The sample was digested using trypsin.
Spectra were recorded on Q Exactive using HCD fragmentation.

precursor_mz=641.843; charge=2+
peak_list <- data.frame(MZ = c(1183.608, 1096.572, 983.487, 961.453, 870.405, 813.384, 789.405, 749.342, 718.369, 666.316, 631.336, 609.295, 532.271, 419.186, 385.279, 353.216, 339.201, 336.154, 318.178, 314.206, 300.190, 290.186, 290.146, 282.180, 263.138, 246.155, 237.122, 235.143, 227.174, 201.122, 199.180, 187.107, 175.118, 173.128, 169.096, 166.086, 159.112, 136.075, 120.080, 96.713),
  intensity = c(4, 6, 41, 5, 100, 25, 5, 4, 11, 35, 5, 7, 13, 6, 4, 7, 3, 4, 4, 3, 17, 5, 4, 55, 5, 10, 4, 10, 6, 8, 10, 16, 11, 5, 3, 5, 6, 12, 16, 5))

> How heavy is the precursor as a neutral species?
The value is 1281.671 Da, the product of (m/z − 1.00728) and 2.

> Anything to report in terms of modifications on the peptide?
No, nothing to report.

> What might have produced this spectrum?
VTLVGFGSFEAR, near certain

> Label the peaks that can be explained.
[(175.12, "y(1) +R"), (246.16, "y(2) +A"), (609.30, "y(5) +SFE"), (666.32, "y(6) +G"), (813.38, "y(7) +F"), (870.41, "y(8) +G"), (1183.61, "y(11) +TLV"), (201.12, "b(2) +VT"), (314.21, "b(3) +L"), (173.13, "a(2)"), (120.08, "F immonium")]

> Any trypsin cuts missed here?
None present.

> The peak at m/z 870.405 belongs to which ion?
The identity of the m/z 870.405 peak is y(8): the last 8 residues (GFGSFEAR), charge 1+.

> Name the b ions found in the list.
b2 and b3.

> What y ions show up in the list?
y1, y2, y5, y6, y7, y8 and y11.